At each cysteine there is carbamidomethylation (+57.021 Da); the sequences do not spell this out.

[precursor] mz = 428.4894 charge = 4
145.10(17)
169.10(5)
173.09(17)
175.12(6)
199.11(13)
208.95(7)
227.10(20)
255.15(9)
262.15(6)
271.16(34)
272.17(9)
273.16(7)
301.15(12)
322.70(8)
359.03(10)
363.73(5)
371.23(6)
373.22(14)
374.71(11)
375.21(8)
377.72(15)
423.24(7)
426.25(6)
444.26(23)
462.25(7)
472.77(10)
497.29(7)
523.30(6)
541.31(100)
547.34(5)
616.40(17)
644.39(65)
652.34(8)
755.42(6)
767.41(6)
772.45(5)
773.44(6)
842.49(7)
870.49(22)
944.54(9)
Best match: TAQPPRPPVPEPATPR
Reliability: firm, 99%
PTMs: none
Molecular formula: C76H123N23O22
Calculated mass: 1709.9213 Da
Error: +4.2 ppm
Backbone bonds with an ion: 10 of 15
Protein: Potassium/sodium hyperpolarization-activated cyclic nucleotide-gated channel 3 (HCN3, Q9P1Z3)
Protein positions: 751-766
Organism: Homo sapiens
Precursor neutral mass: 1709.928 Da
Residues the ladder does not order: T1-A2, P4-P7, P10-E11
Fragment annotation:
145.10(17) a2
169.10(5) PA internal
173.09(17) b2
175.12(6) y1
199.11(13) TP internal
208.95(7) none
227.10(20) PE internal
255.15(9) y2-NH3
262.15(6) y5-H2O²⁺
271.16(34) y5²⁺
272.17(9) y2
273.16(7) none
301.15(12) b3
322.70(8) none
359.03(10) none
363.73(5) none
371.23(6) none
373.22(14) y3
374.71(11) b7²⁺
375.21(8) y7-H2O²⁺
377.72(15) none
423.24(7) b8²⁺
426.25(6) y4-H2O
444.26(23) y4
462.25(7) none
472.77(10) b9²⁺
497.29(7) none
523.30(6) y5-H2O
541.31(100) y5
547.34(5) PRPPV internal
616.40(17) none
644.39(65) PPRPPV internal
652.34(8) y6-H2O
755.42(6) none
767.41(6) y7
772.45(5) none
773.44(6) none
842.49(7) none
870.49(22) none
944.54(9) b9

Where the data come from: Species sampled: Homo sapiens. Protein digestion was performed with trypsin. Fragmentation: HCD.